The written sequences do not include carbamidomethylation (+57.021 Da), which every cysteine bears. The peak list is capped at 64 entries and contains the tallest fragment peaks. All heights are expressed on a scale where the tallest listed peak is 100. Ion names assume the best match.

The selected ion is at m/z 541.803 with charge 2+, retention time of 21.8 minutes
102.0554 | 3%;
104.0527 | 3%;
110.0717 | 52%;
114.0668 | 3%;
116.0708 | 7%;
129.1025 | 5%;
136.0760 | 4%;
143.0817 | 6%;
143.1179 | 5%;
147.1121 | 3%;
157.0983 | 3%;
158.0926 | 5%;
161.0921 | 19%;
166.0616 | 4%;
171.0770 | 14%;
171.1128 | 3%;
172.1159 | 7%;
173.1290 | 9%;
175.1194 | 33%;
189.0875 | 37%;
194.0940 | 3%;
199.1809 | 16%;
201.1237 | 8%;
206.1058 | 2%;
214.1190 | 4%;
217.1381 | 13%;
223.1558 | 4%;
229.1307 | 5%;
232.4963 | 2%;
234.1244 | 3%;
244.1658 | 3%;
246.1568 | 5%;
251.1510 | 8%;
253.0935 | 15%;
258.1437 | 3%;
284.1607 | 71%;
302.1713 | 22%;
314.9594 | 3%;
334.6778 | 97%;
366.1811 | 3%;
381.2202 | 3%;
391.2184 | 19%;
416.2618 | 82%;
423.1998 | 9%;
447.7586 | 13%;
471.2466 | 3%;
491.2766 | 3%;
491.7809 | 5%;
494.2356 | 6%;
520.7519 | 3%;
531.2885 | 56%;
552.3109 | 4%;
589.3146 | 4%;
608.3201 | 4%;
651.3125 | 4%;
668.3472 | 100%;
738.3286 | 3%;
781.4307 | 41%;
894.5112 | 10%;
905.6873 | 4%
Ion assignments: 175.1194 y1, 246.1568 y2, 416.2618 y4, 531.2885 y5, 668.3472 y6, 334.6778 y6++, 781.4307 y7, 391.2184 y7++, 894.5112 y8, 447.7586 y8++, 491.2766 y9++, 189.0875 b2, 302.1713 b3, 552.3109 b5, 158.0926 y1-NH3, 229.1307 y2-NH3, 651.3125 y6-NH3, 171.0770 b2-H2O, 284.1607 b3-H2O, 161.0921 a2, 143.1179 int. GL-CO, 171.1128 int. GL, 173.1290 int. SL-CO, 201.1237 int. SL, 223.1558 int. IH-CO, 251.1510 int. IH, 253.0935 int. HD, 423.1998 int. IHDG, 110.0717 imm(H)
Assignment: TSLIHDGLAR, probability 0.99
PTMs: none; Formula: C46H79N15O15; Monoisotopic mass: 1081.5880 Da; Share of listed intensity explained: 85%; Source protein: 40S ribosomal protein S12 (DASC09_016530, A0AAV5QHS4); Residues the ladder does not order: G7-L8

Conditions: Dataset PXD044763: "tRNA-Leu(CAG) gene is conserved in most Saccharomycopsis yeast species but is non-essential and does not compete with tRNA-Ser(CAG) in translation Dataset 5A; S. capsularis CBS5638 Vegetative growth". Sample: Saccharomycopsis capsularis. Sample conditions: strain: CBS5638; material: cells; time: 3 days (vegetative growth); medium: YPD agar. The proteins were cleaved with trypsin. Precursors were fragmented using HCD; instrument: Q Exactive.